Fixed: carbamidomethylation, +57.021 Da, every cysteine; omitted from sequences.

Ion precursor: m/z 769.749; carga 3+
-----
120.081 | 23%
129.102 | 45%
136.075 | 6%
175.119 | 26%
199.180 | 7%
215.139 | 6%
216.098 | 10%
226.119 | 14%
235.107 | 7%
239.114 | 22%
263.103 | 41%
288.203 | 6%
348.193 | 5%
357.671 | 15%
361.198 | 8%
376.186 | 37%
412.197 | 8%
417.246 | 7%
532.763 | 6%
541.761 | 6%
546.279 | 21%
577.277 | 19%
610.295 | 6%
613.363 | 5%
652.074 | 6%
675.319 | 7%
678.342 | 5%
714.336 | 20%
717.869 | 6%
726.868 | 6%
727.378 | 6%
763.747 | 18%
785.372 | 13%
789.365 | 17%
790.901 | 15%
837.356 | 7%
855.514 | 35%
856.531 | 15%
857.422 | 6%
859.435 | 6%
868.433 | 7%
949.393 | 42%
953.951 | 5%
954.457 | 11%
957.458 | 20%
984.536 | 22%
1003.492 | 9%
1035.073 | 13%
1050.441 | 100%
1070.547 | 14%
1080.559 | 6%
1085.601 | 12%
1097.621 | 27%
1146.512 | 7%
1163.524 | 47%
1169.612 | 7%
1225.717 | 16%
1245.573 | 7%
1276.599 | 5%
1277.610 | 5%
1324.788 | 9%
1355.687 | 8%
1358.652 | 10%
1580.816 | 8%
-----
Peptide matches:
1. HTADMDALKVKLEPIVEELR, near certain
Formula: C101H171N27O32S | Calculated mass: 2306.2304 Da | Share of listed intensity explained: 22% | Taxon: Dicentrarchus labrax | Residues the ladder does not order: A3-K9, E13-E17
Peak assignments: y1 = 175.119, b2 = 239.114, y2 = 288.203, y3 = 417.246, b10-H2O(2+) = 532.763, b10(2+) = 541.761, y10(2+) = 613.363, b13-H2O(2+) = 717.869, precursor-H2O(3+) = 763.747, b8-H2O = 837.356, y8 = 984.536, y18(2+) = 1035.073, y19(2+) = 1085.601, y9 = 1097.621, y10 = 1225.717, y11 = 1324.788
Further peaks fit a co-eluting peptide: FDILTCNEGQWR [z=2] - b2 = 263.103, y2 = 361.198, b3 = 376.186, y4 = 546.279, y5 = 675.319, y6 = 789.365, y7 = 949.393, y8 = 1050.441, y9 = 1163.524

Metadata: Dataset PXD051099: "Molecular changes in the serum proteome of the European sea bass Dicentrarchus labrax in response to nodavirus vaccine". The sample comes from Dicentrarchus labrax. Experimental condition: material: blood serum. The proteins were cleaved with trypsin. Which instrument? Orbitrap Exploris 480.